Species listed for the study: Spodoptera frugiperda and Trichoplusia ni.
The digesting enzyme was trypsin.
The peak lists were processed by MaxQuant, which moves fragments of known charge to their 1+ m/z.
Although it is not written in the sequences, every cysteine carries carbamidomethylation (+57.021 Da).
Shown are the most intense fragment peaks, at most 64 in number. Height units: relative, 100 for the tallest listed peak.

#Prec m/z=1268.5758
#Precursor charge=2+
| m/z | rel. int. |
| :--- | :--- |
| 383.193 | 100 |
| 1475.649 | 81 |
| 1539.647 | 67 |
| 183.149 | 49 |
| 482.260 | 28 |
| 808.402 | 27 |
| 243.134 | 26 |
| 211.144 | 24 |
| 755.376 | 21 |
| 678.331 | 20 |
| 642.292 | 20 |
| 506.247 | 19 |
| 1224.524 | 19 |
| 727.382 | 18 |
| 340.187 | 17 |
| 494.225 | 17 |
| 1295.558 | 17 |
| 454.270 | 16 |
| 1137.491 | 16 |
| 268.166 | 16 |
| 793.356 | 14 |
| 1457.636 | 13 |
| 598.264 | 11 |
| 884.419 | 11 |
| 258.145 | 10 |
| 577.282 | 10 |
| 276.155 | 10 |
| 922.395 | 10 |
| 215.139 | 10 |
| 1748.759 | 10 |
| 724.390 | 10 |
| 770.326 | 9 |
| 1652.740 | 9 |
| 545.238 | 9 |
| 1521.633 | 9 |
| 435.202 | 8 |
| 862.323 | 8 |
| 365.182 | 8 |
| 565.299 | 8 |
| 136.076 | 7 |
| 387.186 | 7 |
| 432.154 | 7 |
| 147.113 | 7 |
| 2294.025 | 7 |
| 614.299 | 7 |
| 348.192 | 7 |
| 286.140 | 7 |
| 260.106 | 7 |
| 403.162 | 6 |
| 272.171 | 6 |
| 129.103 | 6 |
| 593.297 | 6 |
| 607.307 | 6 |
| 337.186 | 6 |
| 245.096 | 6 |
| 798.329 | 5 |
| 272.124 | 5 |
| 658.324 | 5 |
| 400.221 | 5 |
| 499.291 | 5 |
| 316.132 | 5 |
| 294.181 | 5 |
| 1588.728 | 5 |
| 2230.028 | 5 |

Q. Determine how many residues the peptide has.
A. 23 residues.

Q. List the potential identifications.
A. IEPIGDVCLPM(+15.99)ASSQEDTATEEK - 0.99

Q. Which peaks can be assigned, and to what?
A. 147.113 y1, 276.155 y2, 506.247 y4, 577.282 y5, 678.331 y6, 793.356 y7, 922.395 y8, 1137.491 y10, 1224.524 y11, 1295.558 y12, 1539.647 y14, 770.326 y14^2, 1652.740 y15, 2294.025 y21, 243.134 b2, 340.187 b3, 724.390 b7, 884.419 b8, 129.103 y1-H2O, 258.145 y2-H2O, 387.186 y3-H2O, 1475.649 y14-CH4SO, 1521.633 y14-H2O, 1588.728 y15-CH4SO, 1748.759 y16-CH4SO, 2230.028 y21-CH4SO, 607.307 b6-H2O, 215.139 a2, 268.166 internal PIG, 272.124 internal GDV, 286.140 internal IGD, 316.132 internal PM(+15.99)A, 383.193 internal PIGD, 403.162 internal PM(+15.99)AS, 432.154 internal GDVC, 482.260 internal PIGDV, 642.292 internal PIGDVC

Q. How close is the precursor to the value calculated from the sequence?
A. +0.6 ppm, based on a calculated m/z of 1268.5751.